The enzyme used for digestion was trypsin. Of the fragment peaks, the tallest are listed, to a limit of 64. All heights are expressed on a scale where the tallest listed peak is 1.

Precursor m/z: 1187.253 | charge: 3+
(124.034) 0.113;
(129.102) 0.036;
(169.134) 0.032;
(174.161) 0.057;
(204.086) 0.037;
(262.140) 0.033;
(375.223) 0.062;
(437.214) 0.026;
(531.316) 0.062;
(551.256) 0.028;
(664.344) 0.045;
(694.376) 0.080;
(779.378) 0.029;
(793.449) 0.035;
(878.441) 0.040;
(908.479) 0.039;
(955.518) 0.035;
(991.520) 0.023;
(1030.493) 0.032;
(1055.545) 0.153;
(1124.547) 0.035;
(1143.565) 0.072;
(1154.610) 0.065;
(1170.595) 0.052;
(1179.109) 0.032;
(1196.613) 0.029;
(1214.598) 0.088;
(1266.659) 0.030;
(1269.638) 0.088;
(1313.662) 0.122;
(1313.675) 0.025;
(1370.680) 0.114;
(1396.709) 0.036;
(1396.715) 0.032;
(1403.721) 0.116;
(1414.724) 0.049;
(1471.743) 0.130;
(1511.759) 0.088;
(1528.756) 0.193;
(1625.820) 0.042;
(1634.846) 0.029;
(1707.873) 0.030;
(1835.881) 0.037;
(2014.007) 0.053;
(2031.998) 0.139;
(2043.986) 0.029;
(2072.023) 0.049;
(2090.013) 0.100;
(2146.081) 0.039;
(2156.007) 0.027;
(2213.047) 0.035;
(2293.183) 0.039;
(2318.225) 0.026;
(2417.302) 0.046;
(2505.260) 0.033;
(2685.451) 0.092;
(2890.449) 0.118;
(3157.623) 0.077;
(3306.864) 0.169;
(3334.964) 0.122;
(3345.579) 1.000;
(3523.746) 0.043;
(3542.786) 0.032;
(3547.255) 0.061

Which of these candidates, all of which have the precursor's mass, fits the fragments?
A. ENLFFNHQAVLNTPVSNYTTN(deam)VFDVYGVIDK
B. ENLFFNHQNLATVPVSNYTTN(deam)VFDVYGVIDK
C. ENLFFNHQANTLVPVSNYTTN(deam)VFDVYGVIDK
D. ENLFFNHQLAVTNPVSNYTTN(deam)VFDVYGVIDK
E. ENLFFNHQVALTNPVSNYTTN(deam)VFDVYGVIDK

(D)
A count of matched b and y ions gives 18 for A, 16 for B, 17 for C, 20 for D and 18 for E.

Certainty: near certain
Peak identities: 129.102 (y1-H2O) | 262.140 (y2) | 375.223 (y3) | 531.316 (y5) | 694.376 (y6) | 793.449 (y7) | 908.479 (y8) | 1030.493 (b8) | 1055.545 (y9) | 1143.565 (b9) | 1154.610 (y10) | 1214.598 (b10) | 1269.638 (y11) | 1313.662 (b11) | 1370.680 (y12) | 1396.709 (b12-H2O) | 1414.724 (b12) | 1471.743 (y13) | 1528.756 (b13) | 1625.820 (b14) | 1707.873 (b15-NH3) | 1835.881 (y16) | 2014.007 (y18-H2O) | 2031.998 (y18) | 2072.023 (b18-NH3)